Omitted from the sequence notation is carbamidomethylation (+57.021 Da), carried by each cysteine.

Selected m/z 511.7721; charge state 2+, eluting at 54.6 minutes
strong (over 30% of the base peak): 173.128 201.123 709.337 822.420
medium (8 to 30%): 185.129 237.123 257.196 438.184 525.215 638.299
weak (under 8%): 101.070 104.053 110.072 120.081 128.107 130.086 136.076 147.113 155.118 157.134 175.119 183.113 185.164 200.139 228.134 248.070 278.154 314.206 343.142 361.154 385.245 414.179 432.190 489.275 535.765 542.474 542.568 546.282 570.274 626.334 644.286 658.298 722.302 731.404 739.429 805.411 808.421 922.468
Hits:
1) TVLAISCMK (prob. 99%)
Modified residues: only the fixed ones
Calculated mass: 1021.5300 Da
Error: -0.4 ppm
Share of listed intensity explained: 81%
Bond coverage: 7 of 8
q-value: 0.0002
Protein: Dynein heavy chain at 16F (Dhc16F, Q9VWZ3)
Taxon: Drosophila melanogaster
Residues the ladder does not order: T1-V2
Interpreted peaks:
a2	173.128
y7	822.420
b2	201.123
y6	709.337
y5	638.299
y4	525.215
int. LA	185.129
y3	438.184
int. LA-CO	157.134
b3	314.206
y2	278.154
y1	147.113
int. SC	248.070
int. ISC-H2O	343.142
y1-NH3	130.086
int. AISC	432.190
int. ISC	361.154
b2-H2O	183.113
b4	385.245
Imm-M	104.053

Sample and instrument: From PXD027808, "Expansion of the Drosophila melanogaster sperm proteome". Material from Drosophila melanogaster was analysed. Digested with trypsin. Acquisition was done on Q Exactive.